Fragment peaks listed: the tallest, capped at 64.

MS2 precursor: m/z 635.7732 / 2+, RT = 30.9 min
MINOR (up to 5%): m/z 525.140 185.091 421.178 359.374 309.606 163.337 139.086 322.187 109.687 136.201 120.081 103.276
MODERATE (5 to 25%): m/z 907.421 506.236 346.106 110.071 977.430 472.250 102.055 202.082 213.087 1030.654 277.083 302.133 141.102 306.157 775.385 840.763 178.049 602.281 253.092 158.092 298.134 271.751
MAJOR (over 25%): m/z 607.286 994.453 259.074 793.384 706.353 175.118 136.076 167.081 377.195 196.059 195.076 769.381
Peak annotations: 175.118 -> y_1; 306.157 -> y_2; 377.195 -> y_3; 506.236 -> y_4; 607.286 -> y_5; 706.353 -> y_6; 793.384 -> y_7; 907.421 -> y_8; 994.453 -> y_9; 277.083 -> b_2; 158.092 -> y_1-NH3; 977.430 -> y_9-NH3; 213.087 -> b_2-CH4SO; 259.074 -> b_2-H2O; 346.106 -> b_3-H2O; 102.055 -> a_1; 202.082 -> internal SN; 302.133 -> internal TEA
Peptide: EM(ox)SNSVTEAMR (99%)
Molecular formula: C48H83N15O21S2
Calculated mass: 1269.5329 Da
Cleavages seen: 9 of 10
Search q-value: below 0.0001
Source protein: Methyl-accepting chemotaxis protein (HMPREF9195_00703, A0AA87TFD2)
Order taken from the database: E1-M2

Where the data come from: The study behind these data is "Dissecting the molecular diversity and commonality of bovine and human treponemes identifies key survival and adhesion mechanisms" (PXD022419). Sample details: material: cell pellet. Peptides were produced with trypsin as the protease. Mass spectrometer used: Q Exactive.